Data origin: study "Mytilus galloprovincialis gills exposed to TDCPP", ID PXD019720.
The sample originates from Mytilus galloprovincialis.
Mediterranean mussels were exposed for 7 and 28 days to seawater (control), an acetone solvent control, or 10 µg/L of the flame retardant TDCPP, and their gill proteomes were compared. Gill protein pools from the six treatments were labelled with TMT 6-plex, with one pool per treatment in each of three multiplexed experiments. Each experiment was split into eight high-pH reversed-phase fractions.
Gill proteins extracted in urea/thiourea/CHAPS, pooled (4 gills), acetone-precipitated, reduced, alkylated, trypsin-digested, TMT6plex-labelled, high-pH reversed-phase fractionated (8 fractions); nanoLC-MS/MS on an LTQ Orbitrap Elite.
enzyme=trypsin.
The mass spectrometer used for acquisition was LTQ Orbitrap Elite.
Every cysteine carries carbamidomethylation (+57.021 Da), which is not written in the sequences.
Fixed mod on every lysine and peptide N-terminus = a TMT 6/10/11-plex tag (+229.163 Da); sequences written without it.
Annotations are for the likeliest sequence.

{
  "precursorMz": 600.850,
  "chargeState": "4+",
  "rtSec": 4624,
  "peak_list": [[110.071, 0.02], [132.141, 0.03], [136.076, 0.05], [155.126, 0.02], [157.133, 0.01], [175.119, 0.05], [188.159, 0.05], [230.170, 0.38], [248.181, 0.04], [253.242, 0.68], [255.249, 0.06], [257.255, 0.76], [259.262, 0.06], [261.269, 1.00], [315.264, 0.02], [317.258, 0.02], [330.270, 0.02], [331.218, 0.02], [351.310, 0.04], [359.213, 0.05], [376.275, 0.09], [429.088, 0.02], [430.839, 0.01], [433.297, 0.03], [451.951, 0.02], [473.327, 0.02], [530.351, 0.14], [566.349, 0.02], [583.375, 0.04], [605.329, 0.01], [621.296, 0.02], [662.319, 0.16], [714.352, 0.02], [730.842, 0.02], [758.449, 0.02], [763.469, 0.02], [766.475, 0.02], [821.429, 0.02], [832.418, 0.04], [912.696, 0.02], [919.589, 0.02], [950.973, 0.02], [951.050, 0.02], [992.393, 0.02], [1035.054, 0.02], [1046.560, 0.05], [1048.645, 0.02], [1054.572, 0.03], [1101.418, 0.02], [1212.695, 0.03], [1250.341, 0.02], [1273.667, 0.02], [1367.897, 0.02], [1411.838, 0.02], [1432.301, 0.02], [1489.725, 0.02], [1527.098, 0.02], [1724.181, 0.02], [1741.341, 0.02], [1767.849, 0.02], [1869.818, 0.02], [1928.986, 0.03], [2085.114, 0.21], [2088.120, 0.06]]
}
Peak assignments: 136.076 is Y immonium | 230.170 is intact tag | 331.218 is a1 | 359.213 is b1 | 376.275 is y1 | 662.319 is b4 | 832.418 is b6 | 919.589 is y4 | 1048.645 is y5
ID: ESTDGLKYEGEKK
Match confidence: fairly high
Modified residues: only the fixed ones | Chemical formula: C95[13C]16H182N20[15N]4O33 | Monoisotopic mass: 2399.3719 Da | Bond coverage: 6 of 12 | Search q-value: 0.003 | From protein: Protein disulfide-isomerase (MGAL_10B041861, A0A8B6G1S8) | Protein positions: 469-481 | Taxon: Mytilus galloprovincialis